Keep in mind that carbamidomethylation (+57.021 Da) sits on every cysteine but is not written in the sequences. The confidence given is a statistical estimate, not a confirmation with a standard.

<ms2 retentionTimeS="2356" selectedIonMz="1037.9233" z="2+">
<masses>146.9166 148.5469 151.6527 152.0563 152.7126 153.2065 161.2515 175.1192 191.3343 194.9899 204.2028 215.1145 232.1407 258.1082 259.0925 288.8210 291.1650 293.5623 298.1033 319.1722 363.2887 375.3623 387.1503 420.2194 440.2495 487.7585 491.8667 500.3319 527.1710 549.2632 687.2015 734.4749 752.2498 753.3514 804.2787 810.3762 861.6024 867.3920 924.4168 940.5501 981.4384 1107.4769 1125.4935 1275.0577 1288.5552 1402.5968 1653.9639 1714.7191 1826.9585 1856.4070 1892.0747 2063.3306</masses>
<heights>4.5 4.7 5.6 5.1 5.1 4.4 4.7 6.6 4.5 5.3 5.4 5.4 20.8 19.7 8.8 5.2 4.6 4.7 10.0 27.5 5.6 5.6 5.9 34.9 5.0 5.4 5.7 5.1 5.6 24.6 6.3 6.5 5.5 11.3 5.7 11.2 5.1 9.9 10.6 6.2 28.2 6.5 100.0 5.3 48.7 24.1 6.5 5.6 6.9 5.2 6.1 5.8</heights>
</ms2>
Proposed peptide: GAEEGDNNYSGGGGGGFETSGR (prob. 99%)
Theoretical neutral mass: 2073.8260 Da; Bonds covered: 15 of 21; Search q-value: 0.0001; Precursor neutral mass: 2073.832 Da; Order taken from the database: G1-E3, G5-N7, S10-G11, G16-F17
Fragment matches: 175.1192 is y1 +R, 232.1407 is y2 +G, 319.1722 is y3 +S, 420.2194 is y4 +T, 549.2632 is y5 +E, 753.3514 is y7 +GF, 810.3762 is y8 +G, 867.3920 is y9 +G, 924.4168 is y10 +G, 981.4384 is y11 +G, 1125.4935 is y13 +SG, 1288.5552 is y14 +Y, 1402.5968 is y15 +N, 258.1082 is b3 +GAE, 387.1503 is b4 +E, 215.1145 is y2-NH3, 1107.4769 is y13-H2O, 259.0925 is int(EE)

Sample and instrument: Enzyme used for proteolysis: trypsin. The peptides were measured on Q Exactive.